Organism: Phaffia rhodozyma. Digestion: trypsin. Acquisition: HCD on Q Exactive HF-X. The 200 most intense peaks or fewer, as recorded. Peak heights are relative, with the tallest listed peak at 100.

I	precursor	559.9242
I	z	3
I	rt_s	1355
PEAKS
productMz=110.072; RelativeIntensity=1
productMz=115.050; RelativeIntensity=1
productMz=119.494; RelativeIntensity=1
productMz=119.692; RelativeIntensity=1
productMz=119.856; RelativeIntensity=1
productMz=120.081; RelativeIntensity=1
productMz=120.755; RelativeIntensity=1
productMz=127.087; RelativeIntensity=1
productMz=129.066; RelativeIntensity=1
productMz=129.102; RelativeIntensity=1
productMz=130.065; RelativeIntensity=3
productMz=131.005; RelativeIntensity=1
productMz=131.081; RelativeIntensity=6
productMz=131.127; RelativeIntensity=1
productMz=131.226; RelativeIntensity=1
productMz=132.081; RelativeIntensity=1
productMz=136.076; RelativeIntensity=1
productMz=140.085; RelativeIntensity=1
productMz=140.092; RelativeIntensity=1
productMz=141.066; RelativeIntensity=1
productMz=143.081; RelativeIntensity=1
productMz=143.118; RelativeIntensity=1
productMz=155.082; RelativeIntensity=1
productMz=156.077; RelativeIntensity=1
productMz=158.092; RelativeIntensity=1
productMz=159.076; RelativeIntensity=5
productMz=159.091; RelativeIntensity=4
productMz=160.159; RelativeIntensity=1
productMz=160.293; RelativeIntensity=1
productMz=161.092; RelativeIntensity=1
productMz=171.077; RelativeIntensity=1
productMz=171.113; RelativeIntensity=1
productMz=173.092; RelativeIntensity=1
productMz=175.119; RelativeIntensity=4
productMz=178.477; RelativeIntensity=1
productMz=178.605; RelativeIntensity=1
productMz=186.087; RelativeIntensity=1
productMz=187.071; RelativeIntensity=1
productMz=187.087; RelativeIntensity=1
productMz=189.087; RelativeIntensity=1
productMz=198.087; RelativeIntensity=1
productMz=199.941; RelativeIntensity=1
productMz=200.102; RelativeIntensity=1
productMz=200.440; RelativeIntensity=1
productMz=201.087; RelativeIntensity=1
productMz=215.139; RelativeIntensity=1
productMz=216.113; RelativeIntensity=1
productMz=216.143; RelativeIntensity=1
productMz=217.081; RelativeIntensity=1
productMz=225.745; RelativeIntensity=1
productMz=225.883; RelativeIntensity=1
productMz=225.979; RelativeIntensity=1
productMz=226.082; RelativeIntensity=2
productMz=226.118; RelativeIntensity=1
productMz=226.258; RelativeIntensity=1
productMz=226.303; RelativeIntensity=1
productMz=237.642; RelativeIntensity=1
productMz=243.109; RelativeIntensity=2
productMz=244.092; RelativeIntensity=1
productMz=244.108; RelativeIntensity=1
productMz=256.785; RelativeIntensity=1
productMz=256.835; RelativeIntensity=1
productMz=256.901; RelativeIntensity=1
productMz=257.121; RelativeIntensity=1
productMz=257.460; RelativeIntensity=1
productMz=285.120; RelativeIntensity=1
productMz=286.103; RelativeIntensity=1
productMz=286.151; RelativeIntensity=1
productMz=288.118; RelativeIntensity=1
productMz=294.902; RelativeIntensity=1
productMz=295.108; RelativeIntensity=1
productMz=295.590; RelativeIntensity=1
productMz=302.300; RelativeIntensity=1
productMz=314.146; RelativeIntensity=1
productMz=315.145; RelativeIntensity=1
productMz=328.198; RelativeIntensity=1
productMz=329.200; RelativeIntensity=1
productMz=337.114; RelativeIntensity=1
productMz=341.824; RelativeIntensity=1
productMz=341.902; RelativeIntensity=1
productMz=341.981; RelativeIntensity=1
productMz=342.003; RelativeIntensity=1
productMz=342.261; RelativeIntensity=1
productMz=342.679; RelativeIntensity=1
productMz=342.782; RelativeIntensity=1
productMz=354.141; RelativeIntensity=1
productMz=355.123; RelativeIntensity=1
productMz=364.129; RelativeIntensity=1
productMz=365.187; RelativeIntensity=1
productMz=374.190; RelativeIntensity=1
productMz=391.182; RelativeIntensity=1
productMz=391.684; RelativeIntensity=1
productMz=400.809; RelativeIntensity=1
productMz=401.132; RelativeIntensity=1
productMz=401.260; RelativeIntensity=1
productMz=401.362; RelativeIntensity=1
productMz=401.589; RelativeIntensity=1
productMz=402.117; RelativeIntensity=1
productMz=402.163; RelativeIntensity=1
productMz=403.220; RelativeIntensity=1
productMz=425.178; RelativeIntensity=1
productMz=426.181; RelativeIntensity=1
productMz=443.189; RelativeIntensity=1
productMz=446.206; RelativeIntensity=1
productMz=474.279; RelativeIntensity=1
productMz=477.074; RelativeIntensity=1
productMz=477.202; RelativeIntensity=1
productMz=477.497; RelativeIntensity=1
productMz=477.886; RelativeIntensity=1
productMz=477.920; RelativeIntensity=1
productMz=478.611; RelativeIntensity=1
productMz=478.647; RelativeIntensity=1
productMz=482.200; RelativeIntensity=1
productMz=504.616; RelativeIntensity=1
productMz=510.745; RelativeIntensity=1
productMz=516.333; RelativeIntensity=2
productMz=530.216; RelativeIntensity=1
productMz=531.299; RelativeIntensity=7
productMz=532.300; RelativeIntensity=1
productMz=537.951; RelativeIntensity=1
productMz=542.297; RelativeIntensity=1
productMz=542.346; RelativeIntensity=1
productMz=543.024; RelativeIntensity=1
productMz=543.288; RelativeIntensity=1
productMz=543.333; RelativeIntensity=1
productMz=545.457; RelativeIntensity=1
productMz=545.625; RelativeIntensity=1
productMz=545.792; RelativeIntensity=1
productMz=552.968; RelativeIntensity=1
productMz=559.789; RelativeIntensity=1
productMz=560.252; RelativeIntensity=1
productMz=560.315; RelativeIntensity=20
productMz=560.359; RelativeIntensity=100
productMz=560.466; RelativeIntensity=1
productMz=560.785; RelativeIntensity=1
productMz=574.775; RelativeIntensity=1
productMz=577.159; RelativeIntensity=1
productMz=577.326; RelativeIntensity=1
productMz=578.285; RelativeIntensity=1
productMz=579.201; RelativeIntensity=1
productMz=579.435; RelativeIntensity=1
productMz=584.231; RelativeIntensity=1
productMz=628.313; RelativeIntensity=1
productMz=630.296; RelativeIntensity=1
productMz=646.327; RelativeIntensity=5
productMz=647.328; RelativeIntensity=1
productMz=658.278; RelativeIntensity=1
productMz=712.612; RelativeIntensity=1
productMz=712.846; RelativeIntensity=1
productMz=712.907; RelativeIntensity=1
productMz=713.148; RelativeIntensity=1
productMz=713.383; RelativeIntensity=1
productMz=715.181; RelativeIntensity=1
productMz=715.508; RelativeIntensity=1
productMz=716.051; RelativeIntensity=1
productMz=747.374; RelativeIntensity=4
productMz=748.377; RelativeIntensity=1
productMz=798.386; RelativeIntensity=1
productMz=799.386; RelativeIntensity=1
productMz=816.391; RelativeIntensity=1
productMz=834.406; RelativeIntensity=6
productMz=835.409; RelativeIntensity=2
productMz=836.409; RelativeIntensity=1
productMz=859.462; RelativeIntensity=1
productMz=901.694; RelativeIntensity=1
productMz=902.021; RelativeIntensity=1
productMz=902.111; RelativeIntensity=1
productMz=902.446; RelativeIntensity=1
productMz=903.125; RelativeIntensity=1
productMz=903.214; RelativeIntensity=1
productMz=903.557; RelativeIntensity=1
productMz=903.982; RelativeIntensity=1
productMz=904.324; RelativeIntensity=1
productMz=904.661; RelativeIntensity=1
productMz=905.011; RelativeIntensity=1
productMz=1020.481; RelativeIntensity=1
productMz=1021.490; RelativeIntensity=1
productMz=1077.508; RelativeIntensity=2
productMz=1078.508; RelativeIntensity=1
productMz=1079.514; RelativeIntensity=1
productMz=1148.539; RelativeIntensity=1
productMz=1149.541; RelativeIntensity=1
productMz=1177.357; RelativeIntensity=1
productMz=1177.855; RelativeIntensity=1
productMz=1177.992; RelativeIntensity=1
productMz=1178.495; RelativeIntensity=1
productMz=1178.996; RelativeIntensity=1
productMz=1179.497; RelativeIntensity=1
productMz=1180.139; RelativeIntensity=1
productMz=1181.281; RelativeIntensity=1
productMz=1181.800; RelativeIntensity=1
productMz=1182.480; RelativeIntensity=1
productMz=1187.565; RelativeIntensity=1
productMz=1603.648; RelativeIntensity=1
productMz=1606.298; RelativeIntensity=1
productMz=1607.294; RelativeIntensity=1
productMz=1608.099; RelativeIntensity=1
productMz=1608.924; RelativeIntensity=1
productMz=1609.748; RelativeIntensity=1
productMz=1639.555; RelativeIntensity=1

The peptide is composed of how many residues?
15 amino acid residues.

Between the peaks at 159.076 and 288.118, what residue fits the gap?
The gap is 129.042, which matches glutamate (E), residue mass 129.043.

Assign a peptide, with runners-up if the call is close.
SAENQAGWSTDGGK[GG]R (prob. 0.99)

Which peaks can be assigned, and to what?
m/z 531.299: y4
m/z 131.081: a2
m/z 834.406: y7
m/z 646.327: y5
m/z 159.076: b2
m/z 159.091: imm(W)
m/z 747.374: y6
m/z 175.119: y1
m/z 243.109: internal NQ
m/z 1077.508: y9
m/z 226.082: internal EN-H2O
m/z 835.409: y7+i
m/z 647.328: y5+i
m/z 532.300: y4+i
m/z 244.108: internal GW
m/z 748.377: y6+i
m/z 1078.508: y9+i
m/z 474.279: y3
m/z 216.113: internal GW-CO
m/z 1148.539: y10
m/z 244.092: internal EN
m/z 141.066: b2-H2O
m/z 314.146: internal NQA
m/z 1149.541: y10+i
m/z 288.118: b3
m/z 189.087: internal ST
m/z 201.087: internal AE
m/z 158.092: y1-NH3
m/z 171.077: internal ST-H2O
m/z 402.163: b4
m/z 630.296: y11-NH3^2
m/z 173.092: internal AE-CO
m/z 530.216: b5
m/z 1020.481: y8
m/z 658.278: b7
m/z 315.145: internal AGW
m/z 115.050: internal GG
m/z 816.391: y7-H2O
m/z 443.189: internal AENQ
m/z 217.081: internal TD
m/z 574.775: y10^2
m/z 836.409: y7+2i
m/z 237.642: y3^2
m/z 129.066: internal AG
m/z 1021.490: y8+i
m/z 510.745: y8^2
m/z 365.187: y6-H2O^2
m/z 1079.514: y9+2i
m/z 161.092: internal ST-CO
m/z 584.231: b6-NH3
m/z 200.102: internal QA
m/z 628.313: y5-H2O
m/z 374.190: y6^2